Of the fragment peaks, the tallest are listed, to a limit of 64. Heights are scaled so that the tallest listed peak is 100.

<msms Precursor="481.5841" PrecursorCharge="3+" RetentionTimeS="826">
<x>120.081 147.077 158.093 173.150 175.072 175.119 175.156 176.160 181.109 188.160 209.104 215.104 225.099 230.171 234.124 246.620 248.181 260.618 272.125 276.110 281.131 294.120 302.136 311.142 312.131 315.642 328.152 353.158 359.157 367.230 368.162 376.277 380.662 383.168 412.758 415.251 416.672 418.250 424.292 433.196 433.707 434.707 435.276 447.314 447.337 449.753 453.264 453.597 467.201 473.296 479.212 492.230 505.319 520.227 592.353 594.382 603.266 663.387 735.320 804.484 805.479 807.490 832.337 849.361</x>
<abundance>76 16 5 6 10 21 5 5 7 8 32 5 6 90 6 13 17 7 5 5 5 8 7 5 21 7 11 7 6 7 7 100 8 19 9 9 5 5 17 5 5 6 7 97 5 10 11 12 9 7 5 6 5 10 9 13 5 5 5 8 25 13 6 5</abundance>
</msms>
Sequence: SSHAHTNNFAK(tmt)
Confidence: 0.99
Calculated mass: 1441.7265 Da
Precursor error: +2.7 ppm
Explained intensity: 65%
Bond coverage: 9 of 10
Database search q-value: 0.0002
Protein match: Disintegrin and metalloproteinase domain-containing protein 23 (Adam23, Q9R1V7)
Precursor neutral mass: 1441.730 Da
Interpreted peaks:
120.081	imm(F)
147.077	a2+
175.072	b2+
181.109	int. HA-CO
209.104	int. HA
225.099	int. SH
230.171	cleaved tag
260.618	b5++
294.120	b3-H2O+
302.136	b6-H2O++
311.142	b6++
312.131	b3+
353.158	int. HTN
359.157	b7-H2O++
368.162	b7++
376.277	y1+
383.168	b4+
416.672	b8-NH3++
433.196	int. SHAH
447.314	y2+
467.201	int. HTNN
492.230	a5+
520.227	b5+
594.382	y3+
603.266	b6-H2O+
735.320	b7+
832.337	b8-NH3+
849.361	b8+

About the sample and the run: The sample material stems from Mus musculus. Sample details: material: spinal cord, Triton X-100 insoluble fraction; extract: 0.5% Triton X-100 insoluble fraction. Digestion of the proteins employed trypsin. Instrument used: Orbitrap Fusion Lumos.